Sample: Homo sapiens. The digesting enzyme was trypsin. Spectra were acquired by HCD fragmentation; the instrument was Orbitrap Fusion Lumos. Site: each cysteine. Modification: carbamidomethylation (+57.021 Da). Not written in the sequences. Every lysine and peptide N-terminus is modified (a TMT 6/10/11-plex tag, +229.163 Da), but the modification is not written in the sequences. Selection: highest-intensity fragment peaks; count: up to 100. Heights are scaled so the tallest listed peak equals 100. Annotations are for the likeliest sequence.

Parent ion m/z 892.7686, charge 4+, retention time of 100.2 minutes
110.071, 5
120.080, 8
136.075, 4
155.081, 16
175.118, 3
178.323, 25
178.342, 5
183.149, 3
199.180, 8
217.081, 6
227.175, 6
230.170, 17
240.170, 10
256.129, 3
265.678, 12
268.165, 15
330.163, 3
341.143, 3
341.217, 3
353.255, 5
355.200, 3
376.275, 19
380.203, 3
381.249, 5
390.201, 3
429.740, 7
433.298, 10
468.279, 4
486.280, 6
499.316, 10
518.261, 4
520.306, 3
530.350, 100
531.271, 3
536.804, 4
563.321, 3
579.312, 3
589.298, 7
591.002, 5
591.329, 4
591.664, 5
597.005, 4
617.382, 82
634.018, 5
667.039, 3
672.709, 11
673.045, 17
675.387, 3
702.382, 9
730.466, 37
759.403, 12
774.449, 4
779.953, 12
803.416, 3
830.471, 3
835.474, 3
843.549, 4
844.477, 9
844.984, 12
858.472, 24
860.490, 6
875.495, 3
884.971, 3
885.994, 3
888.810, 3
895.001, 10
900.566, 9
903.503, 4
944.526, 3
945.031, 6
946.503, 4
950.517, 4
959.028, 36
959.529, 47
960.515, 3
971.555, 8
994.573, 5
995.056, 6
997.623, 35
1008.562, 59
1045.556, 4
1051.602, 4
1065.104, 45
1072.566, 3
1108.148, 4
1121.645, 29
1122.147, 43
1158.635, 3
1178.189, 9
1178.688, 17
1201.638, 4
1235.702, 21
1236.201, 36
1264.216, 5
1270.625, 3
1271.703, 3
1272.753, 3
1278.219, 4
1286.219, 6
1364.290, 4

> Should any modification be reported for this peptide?
No, none to report.

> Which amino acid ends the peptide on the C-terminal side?
That is lysine (K).

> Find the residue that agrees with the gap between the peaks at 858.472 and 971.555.
Subtraction gives 113.083, which matches the residue mass of leucine or isoleucine (L/I) (113.084).

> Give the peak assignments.
mz,ion
155.081,int. PG
199.180,int. IL-28
217.081,int. DT
227.175,int. IL
230.170,cleaved tag
256.129,int. TPG
265.678,y3(2+)
268.165,int. PGI
341.217,int. QVI
355.200,int. ISPG
376.275,y1
381.249,int. PGII
390.201,b1
433.298,y2
468.279,int. PGIIS
499.316,y8(2+)
518.261,b2
530.350,y3
589.298,b3
617.382,y4
702.382,b4
730.466,y5
759.403,b5
779.953,b10(2+)
830.471,a6
835.474,b11-18(2+)
843.549,y6
844.477,b11(2+)
844.984,b11(2+) iso1
858.472,b6
885.994,b12-18(2+)
895.001,b12(2+)
900.566,y7
950.517,b13-17(2+)
959.028,b13(2+)
959.529,b13(2+) iso1
971.555,b7
997.623,y8
1008.562,b14(2+)
1065.104,b15(2+)
1121.645,b16(2+)
1122.147,b16(2+) iso1
1178.189,b17(2+)
1178.688,b17(2+) iso1
1201.638,b9
1235.702,b18(2+)
1236.201,b18(2+) iso1
1286.219,b19(2+)

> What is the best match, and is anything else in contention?
CQALGVITEKETQVILLDTPGIISPGK (99%)

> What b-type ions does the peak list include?
b1, b2, b3, b4, b5, b6, b7, b9, b10, b11, b12, b13, b14, b15, b16, b17, b18 and b19.

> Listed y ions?
y1, y2, y3, y4, y5, y6, y7 and y8.

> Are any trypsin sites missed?
The enzyme failed to cut after K10, giving a count of 1.